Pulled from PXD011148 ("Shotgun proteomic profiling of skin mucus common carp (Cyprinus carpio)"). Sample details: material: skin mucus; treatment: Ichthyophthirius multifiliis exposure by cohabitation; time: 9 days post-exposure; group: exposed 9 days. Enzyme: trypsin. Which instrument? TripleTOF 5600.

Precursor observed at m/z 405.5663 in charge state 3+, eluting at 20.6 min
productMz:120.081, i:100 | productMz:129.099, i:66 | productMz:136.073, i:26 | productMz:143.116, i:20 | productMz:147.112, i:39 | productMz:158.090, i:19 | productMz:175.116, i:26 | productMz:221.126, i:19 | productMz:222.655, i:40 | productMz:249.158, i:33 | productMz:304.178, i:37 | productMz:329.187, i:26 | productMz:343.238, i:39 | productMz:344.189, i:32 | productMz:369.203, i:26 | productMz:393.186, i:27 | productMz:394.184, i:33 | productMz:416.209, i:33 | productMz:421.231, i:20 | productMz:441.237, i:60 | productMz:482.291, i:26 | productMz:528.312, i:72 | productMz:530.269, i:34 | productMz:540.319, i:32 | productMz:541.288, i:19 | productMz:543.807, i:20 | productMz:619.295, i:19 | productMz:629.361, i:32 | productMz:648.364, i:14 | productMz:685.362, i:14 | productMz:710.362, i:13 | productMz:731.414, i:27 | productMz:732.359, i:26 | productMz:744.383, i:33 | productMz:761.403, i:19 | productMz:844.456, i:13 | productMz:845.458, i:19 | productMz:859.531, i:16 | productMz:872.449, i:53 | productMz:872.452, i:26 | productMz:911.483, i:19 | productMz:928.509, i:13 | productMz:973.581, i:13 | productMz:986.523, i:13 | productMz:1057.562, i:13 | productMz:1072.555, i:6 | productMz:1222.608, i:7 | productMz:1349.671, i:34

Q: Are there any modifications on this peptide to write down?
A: The answer is no.

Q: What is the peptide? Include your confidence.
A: FRHVFGQPVK 99%

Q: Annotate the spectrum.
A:
- y(1), 147.112
- y(3), 343.238
- y(5), 528.312
- b(2), 304.178
- b(3), 441.237
- b(3)^2, 221.126
- b(5)^2, 344.189
- b(6), 744.383
- b(7), 872.452
- a(7), 844.456
- imm. F, 120.081

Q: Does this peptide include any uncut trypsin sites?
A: The missed-cleavage count is 1, with no cut after R2.

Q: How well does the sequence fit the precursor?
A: Calculation gives m/z 405.5646, hence an error of +4.2 ppm.

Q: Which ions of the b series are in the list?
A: b2, b3, b5, b6 and b7.

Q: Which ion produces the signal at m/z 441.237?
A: Peak at m/z 441.237, assigned b(3): the first 3 residues (FRH), charge 1+.